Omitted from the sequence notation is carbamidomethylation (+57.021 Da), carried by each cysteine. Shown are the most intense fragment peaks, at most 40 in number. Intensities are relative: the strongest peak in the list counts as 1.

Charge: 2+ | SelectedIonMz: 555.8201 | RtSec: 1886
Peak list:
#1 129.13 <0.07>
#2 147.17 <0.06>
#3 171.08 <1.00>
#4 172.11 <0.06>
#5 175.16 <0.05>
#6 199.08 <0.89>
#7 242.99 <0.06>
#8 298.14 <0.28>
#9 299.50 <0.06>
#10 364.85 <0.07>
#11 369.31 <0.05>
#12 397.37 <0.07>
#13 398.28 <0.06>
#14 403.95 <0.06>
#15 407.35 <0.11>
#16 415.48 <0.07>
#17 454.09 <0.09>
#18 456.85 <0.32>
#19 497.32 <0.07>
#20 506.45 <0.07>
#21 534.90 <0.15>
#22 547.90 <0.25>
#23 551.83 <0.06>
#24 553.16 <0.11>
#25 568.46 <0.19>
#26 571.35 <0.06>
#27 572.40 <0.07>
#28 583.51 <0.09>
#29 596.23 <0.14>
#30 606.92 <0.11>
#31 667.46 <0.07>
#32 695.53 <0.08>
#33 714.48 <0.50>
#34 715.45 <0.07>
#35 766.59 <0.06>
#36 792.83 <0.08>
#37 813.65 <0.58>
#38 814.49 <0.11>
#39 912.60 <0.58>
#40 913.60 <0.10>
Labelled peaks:
| m/z | ion |
|---|---|
| 147.17 | y1+ +K |
| 454.09 | y4+ +HVA |
| 583.51 | y5+ +E |
| 714.48 | y6+ +M |
| 813.65 | y7+ +V |
| 407.35 | y7++ |
| 912.60 | y8+ +V |
| 456.85 | y8++ |
| 506.45 | y9++ +V |
| 199.08 | b2+ +VV |
| 298.14 | b3+ +V |
| 397.37 | b4+ +V |
| 129.13 | y1-H2O+ |
| 171.08 | a2+ |
| 369.31 | a4+ |
| 766.59 | a7+ |
| 715.45 | y6+ isotope |
| 814.49 | y7+ isotope |
| 913.60 | y8+ isotope |
Proposed peptides: {"VVVVMEHVAK": "confident, 99%"}
PTMs: none; Share of listed intensity explained: 73%; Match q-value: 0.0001; Neutral mass: 1109.626 Da; Order taken from the database: H7-A9

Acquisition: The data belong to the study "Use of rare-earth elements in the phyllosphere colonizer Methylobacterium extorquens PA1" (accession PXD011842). Source species: Methylorubrum extorquens PA1. The sample: strain: PA1; material: bacterial cells. The peptides result from digestion with trypsin. MS instrument: Orbitrap Fusion | fragmentation: HCD. Fragment m/z values are accurate only to about 0.5.